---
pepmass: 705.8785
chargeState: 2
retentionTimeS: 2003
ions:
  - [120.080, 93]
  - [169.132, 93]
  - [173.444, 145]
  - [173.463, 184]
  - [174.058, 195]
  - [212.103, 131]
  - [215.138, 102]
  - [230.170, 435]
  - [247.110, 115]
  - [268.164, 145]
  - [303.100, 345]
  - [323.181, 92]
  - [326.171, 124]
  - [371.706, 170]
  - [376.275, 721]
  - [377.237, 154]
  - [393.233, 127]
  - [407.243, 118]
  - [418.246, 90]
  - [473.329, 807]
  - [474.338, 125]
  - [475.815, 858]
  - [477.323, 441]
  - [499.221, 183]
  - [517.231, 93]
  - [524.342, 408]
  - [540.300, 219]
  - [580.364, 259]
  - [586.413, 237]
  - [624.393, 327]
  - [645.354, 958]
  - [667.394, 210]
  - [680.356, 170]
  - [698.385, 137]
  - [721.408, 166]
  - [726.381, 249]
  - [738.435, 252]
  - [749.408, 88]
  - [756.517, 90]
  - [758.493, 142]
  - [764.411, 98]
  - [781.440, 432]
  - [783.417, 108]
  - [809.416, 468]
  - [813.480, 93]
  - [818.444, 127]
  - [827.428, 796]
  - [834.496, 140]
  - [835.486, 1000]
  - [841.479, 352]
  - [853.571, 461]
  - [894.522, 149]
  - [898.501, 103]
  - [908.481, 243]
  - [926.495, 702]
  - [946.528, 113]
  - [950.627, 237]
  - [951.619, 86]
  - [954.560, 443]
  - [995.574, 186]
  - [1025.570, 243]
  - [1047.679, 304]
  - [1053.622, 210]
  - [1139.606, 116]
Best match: [Acetyl]-MEITLNSGFK[TMT6plex]
Reliability: 0.99
Alternatives: nothing close
Mods: acetylation on the N-terminus and a TMT 6/10/11-plex tag on K10
Precursor mass error: -0.2 ppm
Bonds covered: 8 of 9
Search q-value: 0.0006
Order not fixed by the main ion series: G8-F9
Fragment assignments:
| m/z | ion |
|---|---|
| 120.080 | F immonium |
| 174.058 | b1 |
| 230.170 | tag ion |
| 303.100 | b2 |
| 376.275 | y1 |
| 499.221 | b4-H2O |
| 517.231 | b4 |
| 580.364 | y3 |
| 667.394 | y4 |
| 764.411 | y5-NH3 |
| 781.440 | y5 |
| 894.522 | y6 |
| 995.574 | y7 |

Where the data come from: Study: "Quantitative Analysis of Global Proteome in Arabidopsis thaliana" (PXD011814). The biological source of the sample is Arabidopsis thaliana. Quantitative proteomics of Arabidopsis thaliana seedlings comparing the gr1 mutant with wild type. Samples were TMT 6-plex labelled, pooled and fractionated by high pH reverse-phase HPLC, so each run is one fraction of the mixed sample. Recorded for this sample: material: seedling. For digestion, trypsin was used. Instrument used: Q Exactive. Fragmentation used: HCD.